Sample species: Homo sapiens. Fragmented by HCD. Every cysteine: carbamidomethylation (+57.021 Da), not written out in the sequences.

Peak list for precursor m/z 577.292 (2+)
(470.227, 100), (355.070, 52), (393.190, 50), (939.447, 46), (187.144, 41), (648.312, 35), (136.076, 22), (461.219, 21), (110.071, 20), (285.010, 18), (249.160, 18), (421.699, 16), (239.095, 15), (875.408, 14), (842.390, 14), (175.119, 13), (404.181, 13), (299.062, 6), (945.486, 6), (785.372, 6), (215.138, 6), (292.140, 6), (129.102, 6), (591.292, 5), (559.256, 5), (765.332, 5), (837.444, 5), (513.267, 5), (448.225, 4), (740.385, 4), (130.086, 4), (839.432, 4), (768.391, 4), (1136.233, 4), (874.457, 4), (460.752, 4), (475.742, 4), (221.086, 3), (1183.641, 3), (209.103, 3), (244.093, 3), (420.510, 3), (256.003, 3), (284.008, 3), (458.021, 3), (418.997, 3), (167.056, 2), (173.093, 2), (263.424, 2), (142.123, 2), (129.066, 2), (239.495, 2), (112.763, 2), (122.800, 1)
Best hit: TIPGHGGIMDR
Reliability: 0.99
Modifications: none | Monoisotopic mass: 1152.5710 Da | Matched intensity: 59% | Cleavages seen: 6 of 10 | Stretches of unproven order: T1-I2, G7-D10
Matched peaks: y9++ 470.227, y7++ 393.190, y9 939.447, a2 187.144, y6 648.312, y9-H2O++ 461.219, immonium H 110.071, y8++ 421.699, y8 842.390, y1 175.119, y7 785.372, b2 215.138, int. PGH 292.140, y5 591.292